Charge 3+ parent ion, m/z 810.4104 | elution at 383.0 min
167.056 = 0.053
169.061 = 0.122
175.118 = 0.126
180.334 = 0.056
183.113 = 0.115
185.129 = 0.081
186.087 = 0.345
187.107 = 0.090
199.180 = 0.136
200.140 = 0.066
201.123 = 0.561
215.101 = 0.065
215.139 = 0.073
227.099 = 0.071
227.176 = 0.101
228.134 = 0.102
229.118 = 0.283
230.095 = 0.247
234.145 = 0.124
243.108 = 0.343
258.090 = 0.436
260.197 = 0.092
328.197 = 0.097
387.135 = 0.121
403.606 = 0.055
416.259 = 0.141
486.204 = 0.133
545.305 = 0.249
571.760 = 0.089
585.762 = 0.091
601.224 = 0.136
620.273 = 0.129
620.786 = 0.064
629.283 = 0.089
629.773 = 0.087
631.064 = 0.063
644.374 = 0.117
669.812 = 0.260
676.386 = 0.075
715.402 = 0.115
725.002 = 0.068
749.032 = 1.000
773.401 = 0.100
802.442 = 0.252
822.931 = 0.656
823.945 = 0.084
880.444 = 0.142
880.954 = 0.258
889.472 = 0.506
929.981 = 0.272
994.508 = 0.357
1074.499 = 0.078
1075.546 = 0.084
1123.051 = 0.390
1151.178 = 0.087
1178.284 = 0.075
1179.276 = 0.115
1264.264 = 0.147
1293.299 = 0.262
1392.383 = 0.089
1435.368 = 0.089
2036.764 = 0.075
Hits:
1) ALPC(+57.02)EVDVRDAQSVSSAVEAAVR	near certain
Elemental formula: C100H169N31O37S; Bonds covered: 13 of 22; Order taken from the database: A1-L2, P3-C4, R9-V14, A20-V22
Annotated peaks:
167.056 = 0.053 <unassigned>
169.061 = 0.122 <unassigned>
175.118 = 0.126 <y1>
180.334 = 0.056 <unassigned>
183.113 = 0.115 <unassigned>
185.129 = 0.081 <b2>
186.087 = 0.345 <unassigned>
187.107 = 0.090 <unassigned>
199.180 = 0.136 <unassigned>
200.140 = 0.066 <unassigned>
201.123 = 0.561 <unassigned>
215.101 = 0.065 <unassigned>
215.139 = 0.073 <unassigned>
227.099 = 0.071 <unassigned>
227.176 = 0.101 <unassigned>
228.134 = 0.102 <unassigned>
229.118 = 0.283 <unassigned>
230.095 = 0.247 <unassigned>
234.145 = 0.124 <unassigned>
243.108 = 0.343 <unassigned>
258.090 = 0.436 <unassigned>
260.197 = 0.092 <unassigned>
328.197 = 0.097 <y3-17>
387.135 = 0.121 <int. PC(+57.02)E>
403.606 = 0.055 <unassigned>
416.259 = 0.141 <y4>
486.204 = 0.133 <int. PC(+57.02)EV>
545.305 = 0.249 <y5>
571.760 = 0.089 <unassigned>
585.762 = 0.091 <unassigned>
601.224 = 0.136 <int. PC(+57.02)EVD>
620.273 = 0.129 <unassigned>
620.786 = 0.064 <unassigned>
629.283 = 0.089 <unassigned>
629.773 = 0.087 <unassigned>
631.064 = 0.063 <unassigned>
644.374 = 0.117 <y6>
669.812 = 0.260 <unassigned>
676.386 = 0.075 <unassigned>
715.402 = 0.115 <y7>
725.002 = 0.068 <unassigned>
749.032 = 1.000 <y21^3+>
773.401 = 0.100 <y15^2+>
802.442 = 0.252 <y8>
822.931 = 0.656 <y16^2+>
823.945 = 0.084 <unassigned>
880.444 = 0.142 <y17^2+>
880.954 = 0.258 <y17^2+ isotope>
889.472 = 0.506 <y9>
929.981 = 0.272 <y18^2+>
994.508 = 0.357 <y19^2+>
1074.499 = 0.078 <unassigned>
1075.546 = 0.084 <unassigned>
1123.051 = 0.390 <y21^2+>
1151.178 = 0.087 <unassigned>
1178.284 = 0.075 <unassigned>
1179.276 = 0.115 <unassigned>
1264.264 = 0.147 <unassigned>
1293.299 = 0.262 <unassigned>
1392.383 = 0.089 <unassigned>
1435.368 = 0.089 <unassigned>
2036.764 = 0.075 <unassigned>

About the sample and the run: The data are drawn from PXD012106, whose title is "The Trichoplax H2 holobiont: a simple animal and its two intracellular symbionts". Sample origin: Trichoplax sp. H2. The sample: material: whole animals. Proteins were digested with trypsin. Run on Q Exactive, fragmented with HCD.